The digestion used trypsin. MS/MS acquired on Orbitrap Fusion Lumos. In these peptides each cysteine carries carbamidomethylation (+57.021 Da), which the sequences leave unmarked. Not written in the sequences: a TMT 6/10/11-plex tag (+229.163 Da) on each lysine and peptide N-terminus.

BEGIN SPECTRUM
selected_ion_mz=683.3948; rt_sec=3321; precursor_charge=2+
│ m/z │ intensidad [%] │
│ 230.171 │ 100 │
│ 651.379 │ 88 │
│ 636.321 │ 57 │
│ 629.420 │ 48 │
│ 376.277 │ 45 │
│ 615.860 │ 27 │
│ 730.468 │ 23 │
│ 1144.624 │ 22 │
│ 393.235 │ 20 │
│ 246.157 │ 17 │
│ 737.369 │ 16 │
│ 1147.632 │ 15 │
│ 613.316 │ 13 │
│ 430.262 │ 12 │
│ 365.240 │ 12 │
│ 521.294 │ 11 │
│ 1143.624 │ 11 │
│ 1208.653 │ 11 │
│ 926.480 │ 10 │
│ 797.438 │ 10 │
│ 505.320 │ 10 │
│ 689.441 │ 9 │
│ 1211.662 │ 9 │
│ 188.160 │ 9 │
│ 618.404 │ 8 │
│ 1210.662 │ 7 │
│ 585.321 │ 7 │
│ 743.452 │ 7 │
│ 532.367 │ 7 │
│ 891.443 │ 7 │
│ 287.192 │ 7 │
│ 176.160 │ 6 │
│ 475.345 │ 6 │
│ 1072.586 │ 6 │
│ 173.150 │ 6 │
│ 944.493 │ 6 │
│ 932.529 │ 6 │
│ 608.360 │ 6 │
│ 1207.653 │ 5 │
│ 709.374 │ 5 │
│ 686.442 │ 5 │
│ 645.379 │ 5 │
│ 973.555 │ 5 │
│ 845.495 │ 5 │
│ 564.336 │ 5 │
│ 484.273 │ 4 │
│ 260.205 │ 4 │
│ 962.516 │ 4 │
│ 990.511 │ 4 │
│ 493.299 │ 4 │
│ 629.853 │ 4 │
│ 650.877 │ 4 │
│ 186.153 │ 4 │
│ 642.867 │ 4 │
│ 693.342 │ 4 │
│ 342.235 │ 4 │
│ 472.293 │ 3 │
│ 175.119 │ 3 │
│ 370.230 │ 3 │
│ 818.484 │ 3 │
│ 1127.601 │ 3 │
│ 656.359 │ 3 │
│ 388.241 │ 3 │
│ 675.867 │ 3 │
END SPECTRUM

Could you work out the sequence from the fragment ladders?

From precursor m/z 683.3948 and charge 2+, the neutral mass comes to 1364.775 Da.

The y-ion series, read from the C-terminus, with a start of 19.018 (water plus a proton):
y1 376.277: +357.259 = K(+229.16)
y2 475.345: +99.068 = V
y3 532.367: +57.022 = G
y4 629.420: +97.053 = P
y5 730.468: +101.048 = T
y6 845.495: +115.027 = D
y7 973.555: +128.060 = Q
Delta mass, final y ion to intact peptide (MH+): 392.23 = Y with the terminal +229.16

With a proton (1.007) as the starting point, the b ladder from the N-terminus reads:
b1 393.235: +392.228 = Y with the terminal +229.16
b2 521.294: +128.059 = Q
b3 636.321: +115.027 = D
b4 737.369: +101.048 = T
b6 891.443: +154.074 = tentatively G + P, order unknown
b7 990.511: +99.068 = V
Whole peptide (MH+, less water) minus the last b ion: 357.26 = K(+229.16)

The peptide matched here is YQDTPGVK; its mass is calculated as 1364.771 Da.

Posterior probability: 99%
Assigned peaks:
376.277 y1 +K
475.345 y2 +V
532.367 y3 +G
629.420 y4 +P
730.468 y5 +T
845.495 y6 +D
973.555 y7 +Q
393.235 b1 +Y
521.294 b2 +Q
636.321 b3 +D
737.369 b4 +T
891.443 b6 +PG
990.511 b7 +V
365.240 a1
493.299 a2
709.374 a4
962.516 a7
230.171 cleaved tag
Likely interfering peptide: GM(+15.99)NEALEK (2+, m/z 683.38): y2 505.320, y3 618.404, y4 689.441, y5 818.484, y6 932.529